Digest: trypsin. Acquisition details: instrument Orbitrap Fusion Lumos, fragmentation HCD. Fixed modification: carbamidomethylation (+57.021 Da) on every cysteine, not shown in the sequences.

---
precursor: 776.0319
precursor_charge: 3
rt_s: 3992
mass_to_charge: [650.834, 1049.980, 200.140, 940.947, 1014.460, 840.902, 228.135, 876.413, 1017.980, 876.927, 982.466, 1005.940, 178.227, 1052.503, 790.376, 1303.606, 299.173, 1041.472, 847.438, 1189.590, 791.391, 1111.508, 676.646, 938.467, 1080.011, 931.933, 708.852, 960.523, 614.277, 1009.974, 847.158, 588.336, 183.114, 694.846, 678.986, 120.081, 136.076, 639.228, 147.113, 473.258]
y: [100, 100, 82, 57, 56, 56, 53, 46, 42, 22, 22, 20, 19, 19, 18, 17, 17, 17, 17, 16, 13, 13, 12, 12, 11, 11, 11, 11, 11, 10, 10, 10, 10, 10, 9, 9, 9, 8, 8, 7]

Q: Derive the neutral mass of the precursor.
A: The neutral mass is 2325.074 Da, from (m/z − 1.00728) × 3.

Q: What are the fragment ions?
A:
imm F 120.081
imm Y 136.076
a(2) 200.140
b(2) 228.135
b(3) 299.173
y(16)+++ 676.646
y(11)++ 708.852
y(12)++ 790.376
y(6) 791.391
y(13)++ 840.902
y(14)++ 876.413
y(15)-H2O++ 931.933
y(7) 938.467
y(15)++ 940.947
y(16)-CH4SO++ 982.466
y(16)-NH3++ 1005.940
y(16)++ 1014.460
y(17)-CH4SO++ 1017.980
y(17)-NH3++ 1041.472
y(17)++ 1049.980
y(8) 1052.503
y(10) 1303.606

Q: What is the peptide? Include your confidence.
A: NLAM[+15.9949]EATYINHNFSQQCLR
Posterior probability: 0.99